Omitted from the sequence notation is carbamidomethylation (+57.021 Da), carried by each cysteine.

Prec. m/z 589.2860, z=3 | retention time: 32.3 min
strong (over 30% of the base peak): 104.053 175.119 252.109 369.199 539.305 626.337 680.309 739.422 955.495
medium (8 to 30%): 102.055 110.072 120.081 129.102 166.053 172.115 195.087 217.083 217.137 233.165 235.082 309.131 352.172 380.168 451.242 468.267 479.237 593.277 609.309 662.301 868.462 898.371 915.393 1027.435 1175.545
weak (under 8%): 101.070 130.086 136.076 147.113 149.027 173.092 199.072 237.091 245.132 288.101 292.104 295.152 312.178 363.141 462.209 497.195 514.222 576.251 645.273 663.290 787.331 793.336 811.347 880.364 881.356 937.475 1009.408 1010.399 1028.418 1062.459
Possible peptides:
1. NHGAVNSMSEISAVGHR 99%
Modified residues: none; Formula: C71H116N26O25S; Precursor error: +2.0 ppm; Bonds covered: 15 of 16; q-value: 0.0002; Protein match: Acetate kinase (ackA, S5ZP21); Protein positions: 75-91; Measured neutral mass: 1764.836 Da; Order not shown by the fragments: N1-H2
Peak annotations: y1 +R = 175.119, y2 +H = 312.178, y3 +G = 369.199, y4 +V = 468.267, y5 +A = 539.305, y6 +S = 626.337, y7 +I = 739.422, y8 +E = 868.462, y9 +S = 955.495, b2 +NH = 252.109, b3 +G = 309.131, b4 +A = 380.168, b5 +V = 479.237, b6 +N = 593.277, b7 +S = 680.309, b8 +M = 811.347, b10 +SE = 1027.435, b10++ = 514.222, y2-NH3 = 295.152, y3-NH3 = 352.172, y4-NH3 = 451.242, y6-NH3 = 609.309, b2-NH3 = 235.082, b3-NH3 = 292.104, b4-NH3 = 363.141, b5-NH3 = 462.209, b6-NH3 = 576.251, b7-H2O = 662.301, b7-NH3 = 663.290, b8-H2O = 793.336, b9-NH3 = 881.356, b10-H2O = 1009.408, b10-NH3 = 1010.399, internal HG = 195.087, internal SE-H2O = 199.072, internal SE = 217.083, imm. E = 102.055, imm. M = 104.053, imm. H = 110.072

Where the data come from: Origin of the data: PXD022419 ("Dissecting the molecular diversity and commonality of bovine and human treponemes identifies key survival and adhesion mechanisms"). Recorded for this sample: organism: Treponema pedis; material: cell pellet. Enzyme: trypsin. What were the spectra measured on? Q Exactive.